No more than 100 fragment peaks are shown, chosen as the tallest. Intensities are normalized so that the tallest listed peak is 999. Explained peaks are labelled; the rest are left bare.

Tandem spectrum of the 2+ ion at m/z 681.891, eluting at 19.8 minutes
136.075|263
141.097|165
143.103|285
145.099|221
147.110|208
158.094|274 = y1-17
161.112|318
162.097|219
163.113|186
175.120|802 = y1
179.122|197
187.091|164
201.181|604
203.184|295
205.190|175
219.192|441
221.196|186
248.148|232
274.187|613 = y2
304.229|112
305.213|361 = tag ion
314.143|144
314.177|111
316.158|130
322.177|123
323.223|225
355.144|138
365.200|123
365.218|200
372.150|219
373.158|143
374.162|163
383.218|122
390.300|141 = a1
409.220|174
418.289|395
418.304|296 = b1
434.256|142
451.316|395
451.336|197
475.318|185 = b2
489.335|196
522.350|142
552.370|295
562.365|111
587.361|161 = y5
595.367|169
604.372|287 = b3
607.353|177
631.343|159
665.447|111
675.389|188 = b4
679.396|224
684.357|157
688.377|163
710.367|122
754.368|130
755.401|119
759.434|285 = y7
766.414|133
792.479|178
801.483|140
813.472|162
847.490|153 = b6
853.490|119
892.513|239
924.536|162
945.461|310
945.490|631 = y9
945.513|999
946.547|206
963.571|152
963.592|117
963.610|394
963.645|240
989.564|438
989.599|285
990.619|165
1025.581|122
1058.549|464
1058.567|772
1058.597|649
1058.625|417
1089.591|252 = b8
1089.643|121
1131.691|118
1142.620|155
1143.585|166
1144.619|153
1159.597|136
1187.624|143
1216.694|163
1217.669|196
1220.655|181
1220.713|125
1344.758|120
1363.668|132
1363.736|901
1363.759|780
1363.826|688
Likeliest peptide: [+304.2054]-IGEATALEVR
How sure: 0.99
PTMs: an iTRAQ 8-plex tag on the N-terminus; Monoisotopic mass: 1361.7821 Da; Share of listed intensity explained: 18%; Cleavages seen: 8 of 9; Precursor neutral mass: 1361.767 Da

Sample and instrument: Taxonomy: Arachis hypogaea. Proteomic identification and quantitation of peanut shells under different treatment conditions. Samples were iTRAQ-labelled, pooled into two multiplexed sets, and each set was separated into high-pH reversed-phase fractions analysed by LC-MS/MS. Sample conditions: run type: fraction series; material: shell; extract: high-pH reversed-phase peptide fraction; itraq channels: mixed treatment conditions. Protease used: trypsin. Measured on TripleTOF 5600.